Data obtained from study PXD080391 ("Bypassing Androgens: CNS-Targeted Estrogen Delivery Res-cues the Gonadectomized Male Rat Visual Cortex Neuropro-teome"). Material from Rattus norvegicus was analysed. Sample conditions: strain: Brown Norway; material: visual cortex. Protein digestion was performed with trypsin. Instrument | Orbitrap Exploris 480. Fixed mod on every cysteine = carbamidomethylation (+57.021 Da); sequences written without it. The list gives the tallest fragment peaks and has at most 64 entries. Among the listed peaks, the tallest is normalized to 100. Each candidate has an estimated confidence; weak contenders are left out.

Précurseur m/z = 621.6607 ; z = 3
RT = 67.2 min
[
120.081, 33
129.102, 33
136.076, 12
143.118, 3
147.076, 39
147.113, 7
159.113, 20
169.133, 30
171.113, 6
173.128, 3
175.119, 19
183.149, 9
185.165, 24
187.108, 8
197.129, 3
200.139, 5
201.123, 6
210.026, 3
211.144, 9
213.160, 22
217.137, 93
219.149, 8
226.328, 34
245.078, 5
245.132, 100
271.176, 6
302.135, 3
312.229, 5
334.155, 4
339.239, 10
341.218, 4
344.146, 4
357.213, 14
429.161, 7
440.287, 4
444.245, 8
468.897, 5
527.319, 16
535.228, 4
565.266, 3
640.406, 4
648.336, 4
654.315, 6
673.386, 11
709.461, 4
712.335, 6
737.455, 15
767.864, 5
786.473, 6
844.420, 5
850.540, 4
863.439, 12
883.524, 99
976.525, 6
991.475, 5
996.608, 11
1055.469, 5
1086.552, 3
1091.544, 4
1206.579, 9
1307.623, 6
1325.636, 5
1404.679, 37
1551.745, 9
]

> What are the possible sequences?
LVVFPTDDISLKCEAR
Confidence: very strong, 99%

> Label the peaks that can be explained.
y1: 175.119
y4: 535.228
y7: 863.439
y8: 976.525
y9: 1091.544
y10: 1206.579
y11: 1307.623
y11++: 654.315
y12: 1404.679
y13: 1551.745
b2: 213.160
b3: 312.229
y13-NH3++: 767.864
a2: 185.165
DDI internal: 344.146
PTDD internal: 429.161
immonium F: 120.081
Probable second peptide in the scan: IMIPLKTSPLQ/2 at m/z 620.87, with y1 147.076, b2 245.132, y3 357.213, y4 444.245, y6 673.386, y7 786.473, y8 883.524, y9 996.608